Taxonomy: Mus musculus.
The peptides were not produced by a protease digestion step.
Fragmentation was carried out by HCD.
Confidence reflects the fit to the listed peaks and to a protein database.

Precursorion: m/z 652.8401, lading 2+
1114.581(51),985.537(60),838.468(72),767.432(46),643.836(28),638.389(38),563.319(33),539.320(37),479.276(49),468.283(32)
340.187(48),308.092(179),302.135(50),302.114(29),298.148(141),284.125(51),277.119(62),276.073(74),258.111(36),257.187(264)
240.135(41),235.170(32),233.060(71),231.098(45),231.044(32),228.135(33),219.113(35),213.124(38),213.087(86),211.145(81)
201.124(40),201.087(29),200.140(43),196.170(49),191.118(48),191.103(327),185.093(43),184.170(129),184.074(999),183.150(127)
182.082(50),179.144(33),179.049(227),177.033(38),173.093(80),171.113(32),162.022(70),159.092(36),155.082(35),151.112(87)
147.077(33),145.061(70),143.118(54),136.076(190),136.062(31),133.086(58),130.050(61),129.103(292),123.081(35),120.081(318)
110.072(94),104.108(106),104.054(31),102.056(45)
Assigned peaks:
191.10 → y2
211.15 → b2
340.19 → b3
468.28 → b4
539.32 → b5
638.39 → b6
767.43 → b7
838.47 → b8
985.54 → b9
1114.58 → b10
173.09 → y2-H2O
302.14 → y3-H2O
183.15 → a2
643.84 → p-H2O^2
102.06 → immonium E
120.08 → immonium F
ID: PLEKAVEAFETA, 0.99
Molecular formula: C59H93N13O20
Calculated monoisotopic mass: 1303.6660 Da
Intensity explained: 25%
Bonds covered: 9 of 11
Species: Mus musculus
Neutral mass: 1303.666 Da
Residues the ladder does not order: P1-L2, T11-A12